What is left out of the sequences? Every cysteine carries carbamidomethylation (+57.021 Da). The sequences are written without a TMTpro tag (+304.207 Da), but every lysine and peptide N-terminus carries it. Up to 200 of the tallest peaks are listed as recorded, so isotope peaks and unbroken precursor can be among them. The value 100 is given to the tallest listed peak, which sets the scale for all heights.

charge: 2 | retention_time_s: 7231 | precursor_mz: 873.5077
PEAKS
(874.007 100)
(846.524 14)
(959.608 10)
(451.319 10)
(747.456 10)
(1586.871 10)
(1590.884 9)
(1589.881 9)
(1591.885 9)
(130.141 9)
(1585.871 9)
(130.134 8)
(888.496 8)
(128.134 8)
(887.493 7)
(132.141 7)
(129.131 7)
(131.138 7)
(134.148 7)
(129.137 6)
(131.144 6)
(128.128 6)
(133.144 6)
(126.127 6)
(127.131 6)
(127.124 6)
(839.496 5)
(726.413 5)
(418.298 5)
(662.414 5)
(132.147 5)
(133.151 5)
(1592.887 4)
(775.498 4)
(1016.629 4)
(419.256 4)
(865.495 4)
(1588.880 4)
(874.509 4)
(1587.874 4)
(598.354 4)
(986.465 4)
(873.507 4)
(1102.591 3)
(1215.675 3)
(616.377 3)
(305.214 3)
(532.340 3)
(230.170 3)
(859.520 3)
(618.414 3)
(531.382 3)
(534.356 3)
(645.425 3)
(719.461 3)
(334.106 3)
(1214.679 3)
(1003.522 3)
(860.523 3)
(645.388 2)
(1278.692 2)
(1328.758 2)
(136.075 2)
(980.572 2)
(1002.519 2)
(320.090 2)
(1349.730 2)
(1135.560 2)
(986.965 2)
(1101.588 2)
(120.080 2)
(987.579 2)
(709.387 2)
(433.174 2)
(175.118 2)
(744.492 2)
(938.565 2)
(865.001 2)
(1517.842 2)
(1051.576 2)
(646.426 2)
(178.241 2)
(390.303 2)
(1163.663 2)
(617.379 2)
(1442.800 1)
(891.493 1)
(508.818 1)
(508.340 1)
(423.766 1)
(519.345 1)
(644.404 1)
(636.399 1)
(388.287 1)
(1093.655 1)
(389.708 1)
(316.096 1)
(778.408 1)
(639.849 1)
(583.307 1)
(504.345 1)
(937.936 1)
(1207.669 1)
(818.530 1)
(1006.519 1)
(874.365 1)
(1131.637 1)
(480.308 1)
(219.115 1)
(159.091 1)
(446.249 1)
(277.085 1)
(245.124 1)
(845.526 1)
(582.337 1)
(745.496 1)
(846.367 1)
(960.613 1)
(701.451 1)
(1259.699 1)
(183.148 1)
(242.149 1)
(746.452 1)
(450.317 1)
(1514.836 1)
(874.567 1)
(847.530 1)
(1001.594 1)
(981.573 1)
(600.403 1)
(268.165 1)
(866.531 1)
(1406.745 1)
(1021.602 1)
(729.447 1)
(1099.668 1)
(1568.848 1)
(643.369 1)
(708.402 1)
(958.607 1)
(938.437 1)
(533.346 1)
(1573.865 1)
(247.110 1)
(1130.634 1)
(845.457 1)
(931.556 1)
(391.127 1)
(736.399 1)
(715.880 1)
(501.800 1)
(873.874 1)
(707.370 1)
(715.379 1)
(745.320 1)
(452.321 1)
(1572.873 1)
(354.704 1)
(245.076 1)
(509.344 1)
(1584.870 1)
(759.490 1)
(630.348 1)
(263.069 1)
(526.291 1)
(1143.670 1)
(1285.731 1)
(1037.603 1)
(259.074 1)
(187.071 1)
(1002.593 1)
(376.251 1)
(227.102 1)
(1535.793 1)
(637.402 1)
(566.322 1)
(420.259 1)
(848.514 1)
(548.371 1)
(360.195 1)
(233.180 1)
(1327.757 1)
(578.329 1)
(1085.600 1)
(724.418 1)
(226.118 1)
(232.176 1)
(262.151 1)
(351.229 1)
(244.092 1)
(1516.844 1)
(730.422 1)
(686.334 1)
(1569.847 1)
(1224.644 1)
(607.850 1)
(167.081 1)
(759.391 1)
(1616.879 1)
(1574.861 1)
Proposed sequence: NLLVDAAEAGLLSR
ID confidence: strong
Modifications: only the fixed ones | Molecular formula: C70[13C]7H133N19[15N]2O24 | Calculated monoisotopic mass: 1745.0008 Da | Explained intensity: 31% | Backbone bonds with an ion: 9 of 13 | Precursor neutral mass: 1745.001 Da
Identified fragments: 130.141 = reporter, 130.134 = reporter, 888.496 = y9 M+1, 128.134 = reporter, 887.493 = y9, 132.141 = reporter, 129.131 = reporter, 131.138 = reporter, 134.148 = reporter, 129.137 = reporter, 131.144 = reporter, 128.128 = reporter, 133.144 = reporter, 126.127 = reporter, 127.131 = reporter, 127.124 = reporter, 132.147 = reporter, 133.151 = reporter, 419.256 = b1, 873.507 = prec(2+), 1215.675 = y12 M+1, 616.377 = y6, 305.214 = whole tag, 532.340 = b2, 859.520 = b5, 645.425 = b3, 1214.679 = y12, 1003.522 = y10 M+1, 860.523 = b5 M+1, 1002.519 = y10, 1101.588 = y11, 175.118 = y1, 744.492 = b4, 865.001 = prec-17(2+), 646.426 = b3 M+1, 617.379 = y6 M+1, 504.345 = a2, 1131.637 = b8 M+1, 245.124 = y2-17, 745.496 = b4 M+1, 1001.594 = b7, 533.346 = b2 M+1, 1130.634 = b8, 1002.593 = b7 M+1, 420.259 = b1 M+1, 1327.757 = y13, 262.151 = y2

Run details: Source species: Homo sapiens. Recorded for this sample: strain: GSC456; material: glioblastoma stem cells; health: glioblastoma; fraction: 04. Peptides were generated by digestion with trypsin. How were the spectra acquired? On Orbitrap Fusion Lumos, using HCD.